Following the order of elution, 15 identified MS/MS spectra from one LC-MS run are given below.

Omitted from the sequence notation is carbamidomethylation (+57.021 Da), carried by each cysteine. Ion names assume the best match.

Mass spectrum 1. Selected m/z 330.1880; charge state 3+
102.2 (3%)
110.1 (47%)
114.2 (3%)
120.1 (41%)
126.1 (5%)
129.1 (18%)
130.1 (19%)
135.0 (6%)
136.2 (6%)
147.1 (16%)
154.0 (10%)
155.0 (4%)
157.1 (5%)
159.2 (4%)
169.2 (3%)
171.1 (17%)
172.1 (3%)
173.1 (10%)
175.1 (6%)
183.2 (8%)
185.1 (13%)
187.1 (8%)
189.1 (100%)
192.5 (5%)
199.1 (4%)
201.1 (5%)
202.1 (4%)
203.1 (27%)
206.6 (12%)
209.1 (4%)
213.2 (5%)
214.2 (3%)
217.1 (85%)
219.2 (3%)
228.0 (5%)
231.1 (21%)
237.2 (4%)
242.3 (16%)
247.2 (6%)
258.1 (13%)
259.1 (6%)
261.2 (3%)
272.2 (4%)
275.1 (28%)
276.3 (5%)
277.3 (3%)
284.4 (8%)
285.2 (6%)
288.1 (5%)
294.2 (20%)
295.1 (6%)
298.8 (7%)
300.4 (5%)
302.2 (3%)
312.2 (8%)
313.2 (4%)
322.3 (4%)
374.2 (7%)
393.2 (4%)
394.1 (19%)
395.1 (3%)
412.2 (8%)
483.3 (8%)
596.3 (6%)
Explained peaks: [(147.1, "y1"), (294.2, "y2"), (393.2, "y3"), (275.1, "b2"), (412.2, "b3"), (206.6, "b3++"), (483.3, "b4"), (242.3, "b4++"), (596.3, "b5"), (129.1, "y1-H2O"), (130.1, "y1-NH3"), (394.1, "b3-H2O"), (110.1, "Imm-H"), (120.1, "Imm-F"), (395.1, "b3-H2O 13C")]
Likeliest peptide: HHHALVFK
How sure: high
Calculated monoisotopic mass: 987.5403 Da; Neutral mass: 987.542 Da

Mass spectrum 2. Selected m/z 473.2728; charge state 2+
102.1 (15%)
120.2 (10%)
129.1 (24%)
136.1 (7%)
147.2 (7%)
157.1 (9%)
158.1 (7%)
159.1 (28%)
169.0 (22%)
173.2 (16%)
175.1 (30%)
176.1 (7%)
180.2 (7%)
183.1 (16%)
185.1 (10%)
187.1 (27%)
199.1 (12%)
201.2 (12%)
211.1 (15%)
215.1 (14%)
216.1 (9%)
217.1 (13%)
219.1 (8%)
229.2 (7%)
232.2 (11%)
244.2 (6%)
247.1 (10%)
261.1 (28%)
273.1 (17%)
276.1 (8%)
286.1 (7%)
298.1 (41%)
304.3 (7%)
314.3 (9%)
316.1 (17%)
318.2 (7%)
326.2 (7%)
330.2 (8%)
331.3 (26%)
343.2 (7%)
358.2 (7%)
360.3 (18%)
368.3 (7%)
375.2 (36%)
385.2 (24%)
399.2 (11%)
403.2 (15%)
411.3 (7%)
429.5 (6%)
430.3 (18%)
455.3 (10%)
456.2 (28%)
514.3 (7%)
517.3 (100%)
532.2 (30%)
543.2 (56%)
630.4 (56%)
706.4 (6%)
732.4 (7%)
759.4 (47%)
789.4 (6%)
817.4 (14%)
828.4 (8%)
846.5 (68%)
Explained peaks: [(175.1, "y1"), (232.2, "y2"), (331.3, "y3"), (430.3, "y4"), (517.3, "y5"), (630.4, "y6"), (759.4, "y7"), (846.5, "y8"), (187.1, "b2"), (316.1, "b3"), (157.1, "y1-H2O"), (215.1, "y2-NH3"), (828.4, "y8-H2O"), (169.0, "b2-H2O"), (298.1, "b3-H2O"), (411.3, "b4-H2O"), (159.1, "a2")]
Likeliest peptide: VSEISVVGR
How sure: high
Calculated monoisotopic mass: 944.5291 Da; Neutral mass: 944.531 Da

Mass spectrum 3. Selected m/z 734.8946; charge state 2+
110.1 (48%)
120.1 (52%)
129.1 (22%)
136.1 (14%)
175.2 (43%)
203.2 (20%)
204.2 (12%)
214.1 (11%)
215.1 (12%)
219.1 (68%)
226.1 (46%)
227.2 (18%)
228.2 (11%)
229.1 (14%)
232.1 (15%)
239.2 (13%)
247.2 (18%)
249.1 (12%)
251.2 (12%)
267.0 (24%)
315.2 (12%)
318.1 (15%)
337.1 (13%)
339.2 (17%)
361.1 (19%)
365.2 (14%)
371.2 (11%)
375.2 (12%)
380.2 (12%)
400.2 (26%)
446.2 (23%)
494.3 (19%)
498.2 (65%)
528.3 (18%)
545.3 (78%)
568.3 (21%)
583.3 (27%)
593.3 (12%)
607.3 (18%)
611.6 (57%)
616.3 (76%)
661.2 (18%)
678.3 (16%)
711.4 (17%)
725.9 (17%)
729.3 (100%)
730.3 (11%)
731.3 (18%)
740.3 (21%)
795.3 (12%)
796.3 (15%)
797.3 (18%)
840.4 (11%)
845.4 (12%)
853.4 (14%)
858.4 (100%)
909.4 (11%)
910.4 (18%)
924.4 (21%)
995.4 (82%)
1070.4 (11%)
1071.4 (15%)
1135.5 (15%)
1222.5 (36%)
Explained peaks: [(175.2, "y1"), (545.3, "y4"), (616.3, "y5"), (729.3, "y6"), (365.2, "y6++"), (858.4, "y7"), (995.4, "y8"), (498.2, "y8++"), (1222.5, "y11"), (611.6, "y11++"), (247.2, "b2"), (361.1, "b4"), (740.3, "b7"), (853.4, "b8"), (924.4, "b9"), (318.1, "y2-NH3"), (528.3, "y4-NH3"), (840.4, "y7-H2O"), (229.1, "b2-H2O"), (593.3, "b6-H2O"), (219.1, "a2"), (446.2, "a5"), (583.3, "y10++ or a6"), (725.9, "prec-H2O++"), (110.1, "Imm-H"), (730.3, "y6 13C")]
Likeliest peptide: FVGGLHELAPLCR
How sure: high
Calculated monoisotopic mass: 1467.7657 Da; Neutral mass: 1467.775 Da

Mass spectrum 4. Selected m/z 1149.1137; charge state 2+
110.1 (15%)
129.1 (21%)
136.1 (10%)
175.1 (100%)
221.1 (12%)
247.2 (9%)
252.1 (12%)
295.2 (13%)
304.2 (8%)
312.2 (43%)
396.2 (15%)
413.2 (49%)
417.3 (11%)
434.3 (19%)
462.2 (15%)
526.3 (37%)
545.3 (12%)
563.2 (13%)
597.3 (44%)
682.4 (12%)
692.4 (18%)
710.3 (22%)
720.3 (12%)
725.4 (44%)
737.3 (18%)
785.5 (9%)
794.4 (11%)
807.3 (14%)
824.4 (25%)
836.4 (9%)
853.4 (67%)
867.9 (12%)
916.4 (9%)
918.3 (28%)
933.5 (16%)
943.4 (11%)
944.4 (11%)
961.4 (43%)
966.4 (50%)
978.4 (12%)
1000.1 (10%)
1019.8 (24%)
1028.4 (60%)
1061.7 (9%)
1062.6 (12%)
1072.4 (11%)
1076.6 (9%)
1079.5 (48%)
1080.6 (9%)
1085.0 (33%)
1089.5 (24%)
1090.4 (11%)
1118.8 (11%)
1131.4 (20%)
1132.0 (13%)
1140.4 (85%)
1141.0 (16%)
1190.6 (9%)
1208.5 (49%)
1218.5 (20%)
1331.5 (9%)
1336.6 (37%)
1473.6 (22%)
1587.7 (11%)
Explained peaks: [(175.1, "y1"), (312.2, "y2"), (413.2, "y3"), (526.3, "y4"), (597.3, "y5"), (725.4, "y6"), (853.4, "y7"), (966.4, "y8"), (1079.5, "y9"), (1208.5, "y10"), (1336.6, "y11"), (737.3, "y12++"), (1587.7, "y13"), (794.4, "y13++"), (867.9, "y14++"), (918.3, "y15++"), (1000.1, "y16++"), (1028.4, "y17++"), (1085.0, "y18++"), (462.2, "b4"), (563.2, "b5"), (710.3, "b6"), (824.4, "b7"), (961.4, "b8"), (1089.5, "b9"), (1218.5, "b10"), (1331.5, "b11"), (295.2, "y2-NH3"), (396.2, "y3-NH3"), (836.4, "y7-NH3"), (1062.6, "y9-NH3"), (785.5, "y13-H2O++"), (545.3, "b5-H2O"), (692.4, "b6-H2O"), (807.3, "b7-NH3"), (943.4, "b8-H2O"), (1072.4, "b9-NH3"), (682.4, "a6"), (933.5, "a8"), (1190.6, "y10-H2O or a10"), (1140.4, "prec-H2O++"), (110.1, "Imm-H"), (136.1, "Imm-Y"), (1080.6, "y9 13C"), (1090.4, "b9 13C")]
Likeliest peptide: KLGYTFNHQELLQQALTHR
How sure: high
Calculated monoisotopic mass: 2296.2076 Da; Neutral mass: 2296.213 Da

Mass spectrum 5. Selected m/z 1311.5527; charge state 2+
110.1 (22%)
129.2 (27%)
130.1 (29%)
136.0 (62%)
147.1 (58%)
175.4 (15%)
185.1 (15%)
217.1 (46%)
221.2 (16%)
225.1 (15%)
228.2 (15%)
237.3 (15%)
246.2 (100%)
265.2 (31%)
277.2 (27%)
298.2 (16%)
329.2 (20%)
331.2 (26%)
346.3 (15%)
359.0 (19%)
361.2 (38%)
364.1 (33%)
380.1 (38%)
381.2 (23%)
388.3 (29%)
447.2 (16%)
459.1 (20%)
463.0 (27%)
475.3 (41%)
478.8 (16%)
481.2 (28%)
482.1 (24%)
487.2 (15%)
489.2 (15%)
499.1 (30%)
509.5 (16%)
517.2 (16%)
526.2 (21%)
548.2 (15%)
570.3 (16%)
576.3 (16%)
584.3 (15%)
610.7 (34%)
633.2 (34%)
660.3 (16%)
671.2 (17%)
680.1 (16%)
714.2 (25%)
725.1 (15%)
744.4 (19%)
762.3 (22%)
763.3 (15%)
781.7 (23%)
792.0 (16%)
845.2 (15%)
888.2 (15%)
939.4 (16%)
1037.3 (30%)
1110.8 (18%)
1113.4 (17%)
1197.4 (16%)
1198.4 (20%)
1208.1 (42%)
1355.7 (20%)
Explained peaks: [(147.1, "y1"), (246.2, "y2"), (361.2, "y3"), (475.3, "y4"), (576.3, "y5"), (633.2, "y6"), (762.3, "y7"), (1037.3, "y9"), (217.1, "b2"), (380.1, "b3"), (481.2, "b4"), (1197.4, "b10"), (129.2, "y1-H2O"), (130.1, "y1-NH3"), (228.2, "y2-H2O"), (744.4, "y7-H2O"), (110.1, "Imm-H"), (136.0, "Imm-Y")]
Likeliest peptide: TDYTFDTTDHAFGICDEGTNDVK
How sure: high
Calculated monoisotopic mass: 2621.0864 Da; Neutral mass: 2621.091 Da

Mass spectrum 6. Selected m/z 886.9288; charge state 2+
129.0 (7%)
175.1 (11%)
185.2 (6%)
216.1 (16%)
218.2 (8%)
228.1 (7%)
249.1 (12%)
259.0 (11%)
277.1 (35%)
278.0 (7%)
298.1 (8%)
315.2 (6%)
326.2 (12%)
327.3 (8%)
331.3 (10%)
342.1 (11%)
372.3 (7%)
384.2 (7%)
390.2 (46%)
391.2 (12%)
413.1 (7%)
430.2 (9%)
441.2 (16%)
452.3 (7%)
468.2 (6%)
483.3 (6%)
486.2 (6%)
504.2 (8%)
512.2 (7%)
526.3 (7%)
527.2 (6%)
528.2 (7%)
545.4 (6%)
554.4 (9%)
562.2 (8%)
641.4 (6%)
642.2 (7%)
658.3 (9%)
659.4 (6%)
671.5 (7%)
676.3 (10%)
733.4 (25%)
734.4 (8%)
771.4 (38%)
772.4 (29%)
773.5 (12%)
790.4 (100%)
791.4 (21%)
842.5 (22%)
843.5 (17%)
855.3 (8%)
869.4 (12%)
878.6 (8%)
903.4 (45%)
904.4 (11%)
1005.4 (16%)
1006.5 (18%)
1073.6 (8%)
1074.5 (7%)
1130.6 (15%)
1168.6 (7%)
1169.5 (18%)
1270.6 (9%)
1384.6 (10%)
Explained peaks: [(218.2, "y2"), (331.3, "y3"), (430.2, "y4"), (545.4, "y5"), (771.4, "y7"), (842.5, "y8"), (1005.4, "y9"), (1168.6, "y10"), (277.1, "b2"), (390.2, "b3"), (504.2, "b4"), (129.0, "y1-H2O"), (528.2, "y5-NH3"), (259.0, "b2-H2O"), (486.2, "b4-H2O"), (249.1, "a2"), (903.4, "a7"), (391.2, "b3 13C")]
Likeliest peptide: M[Oxidation]EINTYYAPEDVIAK
How sure: high
Calculated monoisotopic mass: 1771.8339 Da; Neutral mass: 1771.843 Da

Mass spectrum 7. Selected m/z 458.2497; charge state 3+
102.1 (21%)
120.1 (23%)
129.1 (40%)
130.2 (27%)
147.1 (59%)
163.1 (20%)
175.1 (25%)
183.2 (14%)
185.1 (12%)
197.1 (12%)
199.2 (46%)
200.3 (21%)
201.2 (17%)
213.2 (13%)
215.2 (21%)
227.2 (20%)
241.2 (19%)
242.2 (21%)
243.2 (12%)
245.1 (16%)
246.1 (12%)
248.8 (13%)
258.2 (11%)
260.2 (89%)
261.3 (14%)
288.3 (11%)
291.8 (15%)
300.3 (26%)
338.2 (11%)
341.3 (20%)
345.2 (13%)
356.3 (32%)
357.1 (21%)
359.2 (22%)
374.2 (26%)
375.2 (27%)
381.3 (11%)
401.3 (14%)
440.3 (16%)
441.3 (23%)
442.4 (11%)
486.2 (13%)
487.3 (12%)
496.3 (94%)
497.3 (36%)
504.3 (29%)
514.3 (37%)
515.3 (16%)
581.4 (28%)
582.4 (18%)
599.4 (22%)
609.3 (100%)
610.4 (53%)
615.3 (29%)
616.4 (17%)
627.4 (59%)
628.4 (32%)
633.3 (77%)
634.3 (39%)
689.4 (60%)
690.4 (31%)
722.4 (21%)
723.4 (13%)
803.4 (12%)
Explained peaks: [(147.1, "y1"), (260.2, "y2"), (375.2, "y3"), (504.3, "y4"), (633.3, "y5"), (514.3, "b4"), (627.4, "b5"), (129.1, "y1-H2O"), (242.2, "y2-H2O"), (496.3, "b4-H2O"), (722.4, "b6-H2O"), (102.1, "a1"), (215.2, "a2"), (497.3, "b4-H2O 13C"), (515.3, "b4 13C"), (628.4, "b5 13C"), (634.3, "y5 13C")]
Likeliest peptide: ELRDLLEEDIK
How sure: high
Calculated monoisotopic mass: 1371.7246 Da; Neutral mass: 1371.727 Da

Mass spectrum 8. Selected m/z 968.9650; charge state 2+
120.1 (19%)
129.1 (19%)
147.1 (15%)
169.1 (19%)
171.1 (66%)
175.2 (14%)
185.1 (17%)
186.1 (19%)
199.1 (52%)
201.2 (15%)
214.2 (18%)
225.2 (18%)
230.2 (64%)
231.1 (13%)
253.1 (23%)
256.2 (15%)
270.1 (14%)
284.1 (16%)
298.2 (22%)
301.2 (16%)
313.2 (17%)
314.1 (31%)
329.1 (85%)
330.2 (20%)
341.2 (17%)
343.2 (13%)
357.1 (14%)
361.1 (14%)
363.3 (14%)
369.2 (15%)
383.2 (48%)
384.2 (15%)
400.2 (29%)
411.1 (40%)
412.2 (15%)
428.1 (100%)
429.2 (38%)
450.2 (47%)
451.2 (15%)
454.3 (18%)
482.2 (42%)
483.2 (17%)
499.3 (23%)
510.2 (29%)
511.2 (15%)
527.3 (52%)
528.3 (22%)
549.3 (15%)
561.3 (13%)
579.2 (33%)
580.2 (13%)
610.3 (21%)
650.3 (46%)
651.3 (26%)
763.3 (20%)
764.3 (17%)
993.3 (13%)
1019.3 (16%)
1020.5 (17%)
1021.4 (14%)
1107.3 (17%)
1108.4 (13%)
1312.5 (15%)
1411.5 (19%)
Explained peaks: [(147.1, "y1"), (363.3, "y3"), (450.2, "y4"), (579.2, "y5"), (650.3, "y6"), (763.3, "y7"), (199.1, "b2"), (314.1, "b3"), (428.1, "b4"), (527.3, "b5"), (129.1, "y1-H2O"), (411.1, "b4-NH3"), (510.2, "b5-NH3"), (171.1, "a2"), (400.2, "a4"), (499.3, "a5"), (412.2, "b4-NH3 13C"), (429.2, "b4 13C"), (451.2, "y4 13C"), (528.3, "b5 13C"), (580.2, "y5 13C")]
Likeliest peptide: VVDNVVSTMNDIAESSEK
How sure: high
Calculated monoisotopic mass: 1935.9095 Da; Neutral mass: 1935.915 Da

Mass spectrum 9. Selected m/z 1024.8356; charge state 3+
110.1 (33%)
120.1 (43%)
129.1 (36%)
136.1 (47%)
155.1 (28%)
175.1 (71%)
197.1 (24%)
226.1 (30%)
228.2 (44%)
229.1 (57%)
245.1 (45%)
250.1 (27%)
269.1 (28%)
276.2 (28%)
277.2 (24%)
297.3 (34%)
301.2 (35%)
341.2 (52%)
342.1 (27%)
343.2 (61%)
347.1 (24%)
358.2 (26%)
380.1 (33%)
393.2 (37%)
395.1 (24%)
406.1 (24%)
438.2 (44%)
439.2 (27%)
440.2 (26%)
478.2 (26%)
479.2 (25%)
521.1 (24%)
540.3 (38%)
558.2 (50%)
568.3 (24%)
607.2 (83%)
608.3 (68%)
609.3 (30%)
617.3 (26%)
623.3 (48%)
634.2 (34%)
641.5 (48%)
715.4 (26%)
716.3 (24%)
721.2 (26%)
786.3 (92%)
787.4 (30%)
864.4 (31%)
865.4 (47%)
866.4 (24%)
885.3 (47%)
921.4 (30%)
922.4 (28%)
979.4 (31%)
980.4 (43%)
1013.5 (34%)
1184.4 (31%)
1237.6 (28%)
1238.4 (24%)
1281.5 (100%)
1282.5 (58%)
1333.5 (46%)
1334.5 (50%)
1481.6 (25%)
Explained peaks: [(175.1, "y1"), (623.3, "y5"), (786.3, "y6"), (885.3, "y7"), (1013.5, "y9"), (1184.4, "y11"), (1281.5, "y12"), (641.5, "y12++"), (229.1, "b2"), (343.2, "b3"), (634.2, "b5"), (617.3, "b5-NH3"), (979.4, "b8-H2O"), (980.4, "b8-NH3"), (478.2, "a4"), (110.1, "Imm-H"), (136.1, "Imm-Y"), (787.4, "y6 13C"), (1282.5, "y12 13C")]
Likeliest peptide: IDNYQLYSLGHYPGAVPGNGAVYGEVYR
How sure: fairly high
Calculated monoisotopic mass: 3071.4777 Da; Neutral mass: 3071.485 Da

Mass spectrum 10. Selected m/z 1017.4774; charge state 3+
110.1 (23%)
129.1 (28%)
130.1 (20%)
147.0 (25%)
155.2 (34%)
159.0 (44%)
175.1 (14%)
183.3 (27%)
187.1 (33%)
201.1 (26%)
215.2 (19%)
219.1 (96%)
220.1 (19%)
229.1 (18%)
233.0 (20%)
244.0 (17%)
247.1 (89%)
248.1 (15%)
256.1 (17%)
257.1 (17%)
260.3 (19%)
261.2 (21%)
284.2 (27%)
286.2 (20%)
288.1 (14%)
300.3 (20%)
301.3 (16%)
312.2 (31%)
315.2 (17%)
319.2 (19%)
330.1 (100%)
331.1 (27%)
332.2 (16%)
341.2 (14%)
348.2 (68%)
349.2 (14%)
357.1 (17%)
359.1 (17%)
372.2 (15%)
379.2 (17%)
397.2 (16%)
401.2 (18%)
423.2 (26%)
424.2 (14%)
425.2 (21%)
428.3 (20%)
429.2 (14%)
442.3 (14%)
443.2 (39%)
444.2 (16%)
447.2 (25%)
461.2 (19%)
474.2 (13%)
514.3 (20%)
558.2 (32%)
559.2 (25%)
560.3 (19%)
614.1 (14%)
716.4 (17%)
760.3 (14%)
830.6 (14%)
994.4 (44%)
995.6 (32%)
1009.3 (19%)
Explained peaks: [(147.0, "y1"), (260.3, "y2"), (423.2, "y3"), (560.3, "y4"), (760.3, "y6"), (994.4, "y8"), (716.4, "y12++"), (830.6, "y14++"), (247.1, "b2"), (348.2, "b3"), (461.2, "b4"), (330.1, "b3-H2O"), (443.2, "b4-H2O"), (219.1, "a2"), (110.1, "Imm-H"), (159.0, "Imm-W"), (444.2, "b4-H2O 13C"), (995.6, "y8 13C")]
Likeliest peptide: M[Oxidation]VTLWGDDASWLLDGENHPHEAHYLK
How sure: fairly high
Calculated monoisotopic mass: 3049.4029 Da; Neutral mass: 3049.410 Da

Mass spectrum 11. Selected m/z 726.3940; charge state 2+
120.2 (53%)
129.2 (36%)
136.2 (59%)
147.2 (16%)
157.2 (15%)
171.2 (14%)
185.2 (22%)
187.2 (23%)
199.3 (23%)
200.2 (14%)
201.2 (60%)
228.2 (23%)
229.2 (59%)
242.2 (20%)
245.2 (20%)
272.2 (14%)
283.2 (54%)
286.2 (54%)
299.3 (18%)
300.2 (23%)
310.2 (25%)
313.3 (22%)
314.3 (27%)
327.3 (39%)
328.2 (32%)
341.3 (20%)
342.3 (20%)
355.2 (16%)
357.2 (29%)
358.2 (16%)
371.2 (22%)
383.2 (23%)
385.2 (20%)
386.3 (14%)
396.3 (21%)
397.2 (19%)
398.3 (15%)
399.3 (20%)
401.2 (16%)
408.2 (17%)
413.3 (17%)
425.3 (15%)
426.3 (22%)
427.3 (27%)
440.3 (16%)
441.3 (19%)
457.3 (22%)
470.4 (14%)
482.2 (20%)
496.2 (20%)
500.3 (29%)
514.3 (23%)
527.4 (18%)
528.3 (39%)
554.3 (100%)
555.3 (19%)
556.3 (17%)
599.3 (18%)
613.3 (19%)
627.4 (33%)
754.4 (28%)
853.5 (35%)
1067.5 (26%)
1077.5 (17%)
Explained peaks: [(147.2, "y1"), (310.2, "y2"), (457.3, "y3"), (554.3, "y4"), (754.4, "y6"), (853.5, "y7"), (427.3, "y7++"), (1067.5, "y9"), (229.2, "b2"), (286.2, "b3"), (385.2, "b4"), (500.3, "b5"), (599.3, "b6"), (482.2, "b5-H2O"), (201.2, "a2"), (357.2, "a4"), (120.2, "Imm-F"), (136.2, "Imm-Y"), (555.3, "y4 13C")]
Likeliest peptide: VEGVDVVSLPFYK
How sure: high
Calculated monoisotopic mass: 1450.7708 Da; Neutral mass: 1450.773 Da

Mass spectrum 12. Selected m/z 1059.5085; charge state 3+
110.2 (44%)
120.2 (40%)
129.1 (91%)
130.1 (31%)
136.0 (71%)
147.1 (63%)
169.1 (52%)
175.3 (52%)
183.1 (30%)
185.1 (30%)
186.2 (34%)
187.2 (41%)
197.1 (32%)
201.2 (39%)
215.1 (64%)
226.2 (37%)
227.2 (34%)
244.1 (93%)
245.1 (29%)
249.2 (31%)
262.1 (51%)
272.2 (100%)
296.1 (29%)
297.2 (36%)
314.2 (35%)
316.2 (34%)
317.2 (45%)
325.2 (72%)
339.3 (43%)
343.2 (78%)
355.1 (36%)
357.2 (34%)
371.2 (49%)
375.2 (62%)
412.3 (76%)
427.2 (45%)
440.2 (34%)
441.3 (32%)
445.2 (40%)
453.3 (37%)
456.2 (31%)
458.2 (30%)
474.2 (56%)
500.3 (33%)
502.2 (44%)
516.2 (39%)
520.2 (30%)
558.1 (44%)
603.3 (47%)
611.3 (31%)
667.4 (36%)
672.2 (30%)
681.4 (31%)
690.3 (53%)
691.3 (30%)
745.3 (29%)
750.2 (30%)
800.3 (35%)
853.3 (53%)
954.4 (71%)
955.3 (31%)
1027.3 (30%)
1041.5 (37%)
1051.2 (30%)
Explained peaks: [(147.1, "y1"), (262.1, "y2"), (375.2, "y3"), (474.2, "y4"), (603.3, "y5"), (954.4, "y8"), (215.1, "b2"), (272.2, "b3"), (371.2, "b4"), (129.1, "y1-H2O"), (244.1, "a3"), (672.2, "b7-H2O or y6-H2O"), (690.3, "y6 or b7"), (853.3, "y7 or y14++"), (136.0, "Imm-Y"), (955.3, "y8 13C")]
Likeliest peptide: VDGVFTADPAKDPSATMYDQLTYSEVLDK
How sure: fairly high
Calculated monoisotopic mass: 3175.4907 Da; Neutral mass: 3175.504 Da

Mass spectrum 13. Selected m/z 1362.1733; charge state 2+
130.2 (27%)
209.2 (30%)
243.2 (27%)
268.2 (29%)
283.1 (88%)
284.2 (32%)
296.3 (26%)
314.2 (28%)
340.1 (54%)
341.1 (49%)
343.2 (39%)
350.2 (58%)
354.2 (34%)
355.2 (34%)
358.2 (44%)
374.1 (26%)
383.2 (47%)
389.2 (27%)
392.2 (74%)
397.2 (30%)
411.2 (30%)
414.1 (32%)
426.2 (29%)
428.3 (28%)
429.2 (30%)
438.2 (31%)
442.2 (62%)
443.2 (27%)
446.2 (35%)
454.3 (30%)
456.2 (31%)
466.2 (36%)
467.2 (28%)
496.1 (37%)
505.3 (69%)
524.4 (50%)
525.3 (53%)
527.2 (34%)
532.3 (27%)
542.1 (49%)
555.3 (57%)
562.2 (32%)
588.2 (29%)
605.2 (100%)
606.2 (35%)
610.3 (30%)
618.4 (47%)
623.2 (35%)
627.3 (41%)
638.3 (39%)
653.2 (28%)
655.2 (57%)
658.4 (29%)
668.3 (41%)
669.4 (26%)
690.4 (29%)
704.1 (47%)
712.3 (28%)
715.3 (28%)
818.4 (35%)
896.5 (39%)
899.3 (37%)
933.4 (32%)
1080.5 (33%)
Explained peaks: [(392.2, "y4"), (505.3, "y5"), (618.4, "y6"), (818.4, "y8"), (933.4, "y9"), (1080.5, "y10"), (343.2, "b4"), (542.1, "b6"), (655.2, "b7"), (896.5, "b9"), (268.2, "b3-H2O")]
Likeliest peptide: MGPGQALQLFDGSNQVFDAEIISASK
How sure: fairly high
Calculated monoisotopic mass: 2722.3272 Da; Neutral mass: 2722.332 Da

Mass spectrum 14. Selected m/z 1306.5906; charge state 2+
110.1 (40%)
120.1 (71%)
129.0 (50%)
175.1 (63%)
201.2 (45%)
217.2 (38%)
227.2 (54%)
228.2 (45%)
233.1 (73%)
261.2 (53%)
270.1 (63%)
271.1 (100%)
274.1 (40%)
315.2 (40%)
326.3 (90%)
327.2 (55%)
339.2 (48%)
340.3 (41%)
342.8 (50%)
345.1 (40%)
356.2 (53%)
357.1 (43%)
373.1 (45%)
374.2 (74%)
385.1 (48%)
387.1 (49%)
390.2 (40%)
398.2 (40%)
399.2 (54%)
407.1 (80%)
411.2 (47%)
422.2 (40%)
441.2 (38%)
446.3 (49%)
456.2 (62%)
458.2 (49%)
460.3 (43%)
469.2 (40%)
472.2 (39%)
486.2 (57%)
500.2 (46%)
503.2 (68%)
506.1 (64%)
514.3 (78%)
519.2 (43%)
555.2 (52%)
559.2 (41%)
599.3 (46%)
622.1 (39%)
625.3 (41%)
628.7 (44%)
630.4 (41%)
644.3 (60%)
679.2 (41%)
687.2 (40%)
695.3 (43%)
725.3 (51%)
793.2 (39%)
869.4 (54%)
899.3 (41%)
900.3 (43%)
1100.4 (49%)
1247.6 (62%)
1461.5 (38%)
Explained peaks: [(175.1, "y1"), (407.1, "y3"), (725.3, "y6"), (869.4, "y8"), (1100.4, "y11"), (1247.6, "y12"), (129.0, "b2"), (503.2, "b6"), (120.1, "Imm-F")]
Likeliest peptide: GADMGASFGAGASATLFGSSGSGNFMTR
How sure: fairly high
Calculated monoisotopic mass: 2611.1431 Da; Neutral mass: 2611.167 Da

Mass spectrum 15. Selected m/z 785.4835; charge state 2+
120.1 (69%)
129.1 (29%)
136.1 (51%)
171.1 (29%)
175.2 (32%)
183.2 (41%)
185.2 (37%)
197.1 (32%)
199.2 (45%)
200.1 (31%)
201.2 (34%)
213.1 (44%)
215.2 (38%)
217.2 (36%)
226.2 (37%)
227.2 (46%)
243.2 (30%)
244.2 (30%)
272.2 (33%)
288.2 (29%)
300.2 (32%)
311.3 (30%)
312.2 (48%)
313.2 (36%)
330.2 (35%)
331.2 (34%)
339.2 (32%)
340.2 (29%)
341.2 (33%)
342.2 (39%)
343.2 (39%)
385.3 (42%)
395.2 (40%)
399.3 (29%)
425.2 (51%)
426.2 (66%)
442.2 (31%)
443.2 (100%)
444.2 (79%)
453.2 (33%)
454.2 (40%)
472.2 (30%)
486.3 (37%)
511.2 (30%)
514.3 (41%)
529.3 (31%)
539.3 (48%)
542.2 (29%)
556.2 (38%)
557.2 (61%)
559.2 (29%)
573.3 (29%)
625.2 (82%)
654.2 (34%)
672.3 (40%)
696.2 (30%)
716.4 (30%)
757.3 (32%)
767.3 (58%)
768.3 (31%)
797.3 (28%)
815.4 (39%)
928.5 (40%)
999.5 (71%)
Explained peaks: [(175.2, "y1"), (288.2, "y2"), (514.3, "y4"), (716.4, "y6"), (815.4, "y7"), (928.5, "y8"), (999.5, "y9"), (201.2, "b2"), (272.2, "b3"), (472.2, "b5"), (399.3, "y7-H2O++"), (244.2, "a3")]
Likeliest peptide: LSAAEVALVTTLLLR
How sure: high
Calculated monoisotopic mass: 1568.9501 Da; Neutral mass: 1568.952 Da

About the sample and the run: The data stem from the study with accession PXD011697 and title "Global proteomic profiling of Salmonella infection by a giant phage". The origin of the sample is Salmonella phage SPN3US. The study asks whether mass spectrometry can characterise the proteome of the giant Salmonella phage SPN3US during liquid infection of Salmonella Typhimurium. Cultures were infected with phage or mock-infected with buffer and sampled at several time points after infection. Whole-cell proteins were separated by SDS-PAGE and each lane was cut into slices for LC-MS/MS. Conditions of this sample: material: cells; medium: M9CA medium with glucose. Enzyme used for proteolysis: trypsin. Instrument = Orbitrap Fusion Lumos. Fragments were measured at unit resolution, so match them within 0.5 m/z.